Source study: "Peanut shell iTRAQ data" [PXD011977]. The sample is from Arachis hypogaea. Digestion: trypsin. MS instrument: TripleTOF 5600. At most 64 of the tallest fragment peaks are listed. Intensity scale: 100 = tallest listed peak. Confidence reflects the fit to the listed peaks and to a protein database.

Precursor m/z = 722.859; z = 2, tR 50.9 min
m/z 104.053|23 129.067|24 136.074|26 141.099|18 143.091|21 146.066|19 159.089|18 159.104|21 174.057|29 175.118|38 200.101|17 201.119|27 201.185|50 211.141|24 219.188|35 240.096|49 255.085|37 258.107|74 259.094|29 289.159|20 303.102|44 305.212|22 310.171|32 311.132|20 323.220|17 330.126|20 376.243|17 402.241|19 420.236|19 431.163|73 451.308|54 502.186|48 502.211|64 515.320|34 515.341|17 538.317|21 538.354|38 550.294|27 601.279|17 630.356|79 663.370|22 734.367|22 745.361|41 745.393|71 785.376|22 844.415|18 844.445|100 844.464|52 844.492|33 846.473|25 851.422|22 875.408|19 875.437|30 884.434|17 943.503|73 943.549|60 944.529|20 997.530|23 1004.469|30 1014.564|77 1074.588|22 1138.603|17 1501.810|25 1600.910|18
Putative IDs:
1. [+42.0106]-MEQAVVDDIINR - very high
Mods: acetylation on the N-terminus
Molecular formula: C60H101N17O22S
Explained intensity: 37%
Cleavages seen: 11 of 11
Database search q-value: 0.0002
Observed mass: 1443.703 Da
Order taken from the database: none
Peaks accounted for:
m/z 104.053|23[immonium M] 129.067|24[n/a] 136.074|26[n/a] 141.099|18[n/a] 143.091|21[n/a] 146.066|19[a1] 159.089|18[n/a] 159.104|21[n/a] 174.057|29[b1] 175.118|38[y1] 200.101|17[n/a] 201.119|27[n/a] 201.185|50[n/a] 211.141|24[n/a] 219.188|35[n/a] 240.096|49[n/a] 255.085|37[n/a] 258.107|74[n/a] 259.094|29[n/a] 289.159|20[y2] 303.102|44[b2] 305.212|22[n/a] 310.171|32[n/a] 311.132|20[n/a] 323.220|17[n/a] 330.126|20[internal-VDD] 376.243|17[n/a] 402.241|19[y3] 420.236|19[n/a] 431.163|73[b3] 451.308|54[n/a] 502.186|48[b4] 502.211|64[n/a] 515.320|34[y4] 515.341|17[n/a] 538.317|21[n/a] 538.354|38[n/a] 550.294|27[n/a] 601.279|17[n/a] 630.356|79[y5] 663.370|22[n/a] 734.367|22[n/a] 745.361|41[n/a] 745.393|71[y6] 785.376|22[n/a] 844.415|18[n/a] 844.445|100[y7] 844.464|52[n/a] 844.492|33[n/a] 846.473|25[n/a] 851.422|22[n/a] 875.408|19[n/a] 875.437|30[n/a] 884.434|17[n/a] 943.503|73[y8] 943.549|60[n/a] 944.529|20[n/a] 997.530|23[y9-NH3] 1004.469|30[n/a] 1014.564|77[y9] 1074.588|22[n/a] 1138.603|17[n/a] 1501.810|25[n/a] 1600.910|18[n/a]